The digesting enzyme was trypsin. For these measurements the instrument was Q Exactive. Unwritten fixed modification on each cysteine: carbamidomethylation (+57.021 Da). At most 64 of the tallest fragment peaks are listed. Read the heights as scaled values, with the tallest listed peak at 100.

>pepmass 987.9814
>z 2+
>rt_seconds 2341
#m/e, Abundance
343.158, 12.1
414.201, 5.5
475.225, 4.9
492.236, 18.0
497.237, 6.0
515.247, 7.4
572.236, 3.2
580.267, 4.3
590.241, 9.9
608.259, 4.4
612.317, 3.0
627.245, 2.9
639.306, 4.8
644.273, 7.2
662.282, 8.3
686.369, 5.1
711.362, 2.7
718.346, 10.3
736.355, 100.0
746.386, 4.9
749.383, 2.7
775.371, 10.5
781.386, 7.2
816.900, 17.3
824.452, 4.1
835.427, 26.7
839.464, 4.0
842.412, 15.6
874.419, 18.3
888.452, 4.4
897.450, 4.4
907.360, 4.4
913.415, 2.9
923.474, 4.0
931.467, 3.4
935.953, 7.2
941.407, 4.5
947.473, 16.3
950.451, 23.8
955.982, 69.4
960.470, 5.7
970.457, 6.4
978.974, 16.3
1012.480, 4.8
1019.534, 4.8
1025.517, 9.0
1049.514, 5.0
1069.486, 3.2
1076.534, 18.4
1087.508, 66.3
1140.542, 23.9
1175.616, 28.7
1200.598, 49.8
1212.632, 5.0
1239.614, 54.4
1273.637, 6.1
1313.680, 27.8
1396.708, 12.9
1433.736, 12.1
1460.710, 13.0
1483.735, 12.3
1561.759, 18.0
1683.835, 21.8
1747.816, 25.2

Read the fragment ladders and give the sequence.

For the precursor at m/z 987.9814 in charge state 2+, the neutral mass is 1973.948 Da.

y series, read from the C-terminus, starting from water plus a proton (19.018):
y? 492.236: +473.218 = a gap, left open
y? 639.306: +147.070 = F
y? 736.355: +97.049 = P
y? 835.427: +99.072 = V
y? 950.451: +115.024 = D
y? 1087.508: +137.057 = H
y? 1200.598: +113.090 = L/I
y? 1313.680: +113.082 = L/I
y? 1460.710: +147.030 = M(+15.99)
y? 1561.759: +101.049 = T
y? 1747.816: +186.057 = a gap that may be A + D, or E + G (this step gives no order)
What is left from the last y ion to MH+: 227.14 = a gap that may be A + R, or L/I + N, or Q + V (this step gives no order)

b series from the N-terminal end, starting value H+ (1.007):
b? 343.158: +342.151 = a gap, left open
b? 414.201: +71.043 = A
b? 515.247: +101.046 = T
b? 662.282: +147.035 = M(+15.99)
b? 775.371: +113.089 = L/I
b? 888.452: +113.081 = L/I
b? 1025.517: +137.065 = H
b? 1140.542: +115.025 = D
b? 1239.614: +99.072 = V
b? 1483.735: +244.121 = a gap that may be F + P, or L/I + M (this step gives no order)
Delta mass, final b ion to full peptide (MH+ minus water): 473.21 = a gap, left open

Given the precursor mass, the b ion at 343.158 and the y ion at 1747.816 break bonds that are 115.01 apart: D

Reading, N- to C-terminus: {227.14}DATM(ox)LLHDVPF{473.218} (unresolved stretches are given as masses). Read L as L or I.

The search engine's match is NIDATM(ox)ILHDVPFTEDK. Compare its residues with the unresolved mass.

The gap of 227.14 is NI, calculated 227.127.
The gap of 473.218 is TEDK, calculated 473.212.
The whole peptide comes to 1973.940 Da, against 1973.948 measured.

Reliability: very strong
Annotated peaks:
343.16 → b3
414.20 → b4
475.23 → int PFTE
492.24 → y4
497.24 → b5-H2O
515.25 → b5
639.31 → y5
644.27 → b6-H2O
662.28 → b6
718.35 → y6-H2O
736.36 → y6
749.38 → y13-CH4SO(2+)
775.37 → b7
781.39 → y13(2+)
816.90 → y14(2+)
824.45 → b8-CH4SO
835.43 → y7
874.42 → y15(2+)
888.45 → b8
950.45 → y8
955.98 → prec-CH4SO(2+)
978.97 → prec-H2O(2+)
1025.52 → b9
1069.49 → y9-H2O
1087.51 → y9
1140.54 → b10
1175.62 → b11-CH4SO
1200.60 → y10
1239.61 → b11
1313.68 → y11
1460.71 → y12
1483.74 → b13
1561.76 → y13
1683.84 → y15-CH4SO
1747.82 → y15